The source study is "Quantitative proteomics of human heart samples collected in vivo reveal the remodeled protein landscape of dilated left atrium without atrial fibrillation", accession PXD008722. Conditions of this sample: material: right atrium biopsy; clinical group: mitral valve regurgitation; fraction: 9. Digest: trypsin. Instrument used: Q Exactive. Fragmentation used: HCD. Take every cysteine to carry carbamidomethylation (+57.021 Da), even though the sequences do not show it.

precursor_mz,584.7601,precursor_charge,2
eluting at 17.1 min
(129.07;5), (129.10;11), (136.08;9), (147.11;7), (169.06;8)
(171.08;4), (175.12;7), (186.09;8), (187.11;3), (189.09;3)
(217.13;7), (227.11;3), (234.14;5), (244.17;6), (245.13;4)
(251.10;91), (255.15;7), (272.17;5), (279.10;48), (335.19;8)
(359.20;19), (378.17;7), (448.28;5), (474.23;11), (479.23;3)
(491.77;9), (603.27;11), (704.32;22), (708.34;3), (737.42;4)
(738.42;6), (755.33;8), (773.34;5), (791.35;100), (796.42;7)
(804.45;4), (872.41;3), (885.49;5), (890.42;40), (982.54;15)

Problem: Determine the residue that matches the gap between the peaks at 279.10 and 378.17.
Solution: Gap: 99.07 | Match: valine (V) | Residue mass: 99.07

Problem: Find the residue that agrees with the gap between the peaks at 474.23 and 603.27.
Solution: Gap: 129.04 | Match: glutamate (E) | Residue mass: 129.04

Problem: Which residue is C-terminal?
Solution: Arginine (R).

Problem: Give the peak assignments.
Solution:
175.12 y1
272.17 y2
359.20 y3
474.23 y4
603.27 y5
704.32 y6
791.35 y7
890.42 y8
279.10 b2
378.17 b3
255.15 y2-NH3
773.34 y7-H2O
872.41 y8-H2O
251.10 a2
171.08 ST-H2O internal
187.11 VS internal
189.09 ST internal
136.08 immonium Y

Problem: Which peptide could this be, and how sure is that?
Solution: DYVSTEDSPR
Estimated probability: 99%

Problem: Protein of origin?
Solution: Myomesin-1 (MYOM1, P52179), residues 1174 to 1183.

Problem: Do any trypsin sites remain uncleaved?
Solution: Zero missed sites.

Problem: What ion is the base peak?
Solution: m/z 791.35 represents y7, namely the last 7 residues (STEDSPR), charge 1+.